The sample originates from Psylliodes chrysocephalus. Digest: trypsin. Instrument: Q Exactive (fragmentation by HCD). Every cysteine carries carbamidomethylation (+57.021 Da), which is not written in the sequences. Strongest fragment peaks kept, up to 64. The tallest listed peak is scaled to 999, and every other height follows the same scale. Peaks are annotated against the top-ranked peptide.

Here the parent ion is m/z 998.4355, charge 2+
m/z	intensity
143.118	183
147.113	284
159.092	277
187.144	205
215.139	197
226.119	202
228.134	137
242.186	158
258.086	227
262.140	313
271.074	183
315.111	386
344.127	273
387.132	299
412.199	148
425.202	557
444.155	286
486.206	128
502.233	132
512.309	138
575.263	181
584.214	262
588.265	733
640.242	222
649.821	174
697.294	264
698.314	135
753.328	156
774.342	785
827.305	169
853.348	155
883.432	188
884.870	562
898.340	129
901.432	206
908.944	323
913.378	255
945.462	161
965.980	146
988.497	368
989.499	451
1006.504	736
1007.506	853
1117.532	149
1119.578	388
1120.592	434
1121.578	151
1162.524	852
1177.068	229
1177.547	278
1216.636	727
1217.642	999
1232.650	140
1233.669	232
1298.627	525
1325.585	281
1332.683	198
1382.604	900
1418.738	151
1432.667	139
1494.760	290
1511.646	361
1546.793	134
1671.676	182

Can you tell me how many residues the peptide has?
16 residues in total.

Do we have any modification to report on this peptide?
None.

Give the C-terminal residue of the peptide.
K = lysine.

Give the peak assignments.
147.113 y1 +K, 262.140 y2 +D, 425.202 y3 +Y, 588.265 y4 +Y, 774.342 y5 +W, 1162.524 y8 +YPQ, 1325.585 y9 +Y, 1382.604 y10 +G, 1511.646 y11 +E, 1671.676 y12 +C, 884.870 y13++ +P, 913.378 y14++ +G, 228.134 b3 +VAG, 143.118 a2, 226.119 internal-AGP, 315.111 internal-GPC, 387.132 internal-PCE, 412.199 internal-PQW, 444.155 internal-GPCE, 575.263 internal-YPQW, 853.348 internal-PQWYYD, 159.092 Imm-W

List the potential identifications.
VAGPCEGYYPQWYYDK
Reliability: 99%
Lower-ranked matches: none close

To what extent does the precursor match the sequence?
The error is +2.8 ppm, given a calculated m/z of 998.4327.